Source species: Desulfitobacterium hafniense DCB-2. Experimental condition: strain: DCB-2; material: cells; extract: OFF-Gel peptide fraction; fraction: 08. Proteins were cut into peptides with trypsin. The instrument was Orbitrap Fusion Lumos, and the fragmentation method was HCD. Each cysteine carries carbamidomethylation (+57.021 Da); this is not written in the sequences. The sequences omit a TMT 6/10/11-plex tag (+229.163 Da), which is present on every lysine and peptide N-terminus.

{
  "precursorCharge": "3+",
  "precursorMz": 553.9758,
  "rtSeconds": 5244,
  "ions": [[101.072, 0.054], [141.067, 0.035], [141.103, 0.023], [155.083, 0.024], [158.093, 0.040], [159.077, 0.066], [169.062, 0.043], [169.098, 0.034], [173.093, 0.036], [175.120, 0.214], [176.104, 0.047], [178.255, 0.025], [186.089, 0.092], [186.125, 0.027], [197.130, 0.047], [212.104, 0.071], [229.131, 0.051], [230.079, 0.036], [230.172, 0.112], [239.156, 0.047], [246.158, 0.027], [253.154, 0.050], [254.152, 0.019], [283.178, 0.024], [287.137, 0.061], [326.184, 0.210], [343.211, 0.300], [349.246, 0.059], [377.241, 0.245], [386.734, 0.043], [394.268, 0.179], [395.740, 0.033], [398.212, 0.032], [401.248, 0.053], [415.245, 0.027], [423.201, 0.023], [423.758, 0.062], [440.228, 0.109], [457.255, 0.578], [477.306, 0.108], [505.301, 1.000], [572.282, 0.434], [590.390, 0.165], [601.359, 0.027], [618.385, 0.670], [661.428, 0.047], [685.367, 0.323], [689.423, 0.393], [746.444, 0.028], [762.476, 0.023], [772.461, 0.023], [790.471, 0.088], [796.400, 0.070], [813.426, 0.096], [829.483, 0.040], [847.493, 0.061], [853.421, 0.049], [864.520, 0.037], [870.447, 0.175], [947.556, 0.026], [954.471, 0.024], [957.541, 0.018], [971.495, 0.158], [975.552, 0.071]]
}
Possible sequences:
1) FQLATGQLDNPAR (0.99)
Mods: only the fixed ones; Molecular formula: C70[13C]4H119N20[15N]O22; Precursor mass error: +6.8 ppm; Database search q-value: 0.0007; Protein match: Large ribosomal subunit protein uL29 (rpmC, B8G1X4); Location: 30-42; Precursor neutral mass: 1658.906 Da; Residues the ladder does not order: none
Peak labels: [(505.301, "b2"), (618.385, "b3"), (457.255, "y4"), (572.282, "y5"), (689.423, "b4"), (685.367, "y6"), (343.211, "y3"), (377.241, "b1"), (175.120, "y1"), (326.184, "y3-NH3"), (870.447, "y8"), (590.390, "a3"), (971.495, "y9"), (230.172, "tag ion"), (440.228, "y4-NH3"), (477.306, "a2"), (813.426, "y7"), (186.089, "int. GQ"), (790.471, "b5"), (212.104, "int. NP"), (975.552, "b7"), (796.400, "y7-NH3"), (159.077, "int. TG"), (847.493, "b6"), (287.137, "int. TGQ"), (349.246, "a1"), (101.072, "imm(Q)"), (229.131, "y4 2+"), (853.421, "y8-NH3"), (661.428, "a4"), (158.093, "y1-NH3"), (829.483, "b6-H2O"), (173.093, "int. AT"), (230.079, "int. DN"), (141.067, "int. TG-H2O"), (169.098, "int. PA"), (398.212, "y7-H2O 2+"), (246.158, "y2"), (601.359, "b3-NH3"), (947.556, "a7"), (954.471, "y9-NH3"), (155.083, "int. AT-H2O"), (762.476, "a5"), (141.103, "int. PA-CO"), (772.461, "b5-H2O"), (957.541, "b7-H2O")]